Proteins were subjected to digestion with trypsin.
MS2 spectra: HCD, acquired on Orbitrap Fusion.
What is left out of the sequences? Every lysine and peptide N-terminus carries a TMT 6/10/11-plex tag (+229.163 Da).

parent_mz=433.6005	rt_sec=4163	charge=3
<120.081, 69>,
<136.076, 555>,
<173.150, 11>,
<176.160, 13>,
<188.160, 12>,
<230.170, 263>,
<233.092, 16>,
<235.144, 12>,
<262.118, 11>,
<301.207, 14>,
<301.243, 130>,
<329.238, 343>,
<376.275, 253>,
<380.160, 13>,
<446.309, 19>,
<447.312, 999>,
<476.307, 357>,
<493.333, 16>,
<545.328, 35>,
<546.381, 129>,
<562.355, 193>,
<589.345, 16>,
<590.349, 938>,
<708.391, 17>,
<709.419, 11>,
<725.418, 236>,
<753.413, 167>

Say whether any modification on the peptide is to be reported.
No reportable modification.

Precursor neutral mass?
1297.780 Da. Working: subtract the proton mass 1.00728 from the m/z, then multiply by 3.

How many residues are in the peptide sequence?
7 amino acid residues.

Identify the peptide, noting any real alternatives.
VFNYVAK
Conf.: 99%

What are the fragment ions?
y1: 376.275
y2: 447.312
y3: 546.381
b1: 329.238
b2: 476.307
b3: 590.349
b4: 753.413
a1: 301.243
a3: 562.355
a4: 725.418
int FN: 262.118
F immonium: 120.081
Y immonium: 136.076
whole tag: 230.170

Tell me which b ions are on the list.
b1, b2, b3 and b4.

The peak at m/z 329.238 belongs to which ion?
Assignment for m/z 329.238: b1, i.e. the first residue (V), charge 1+.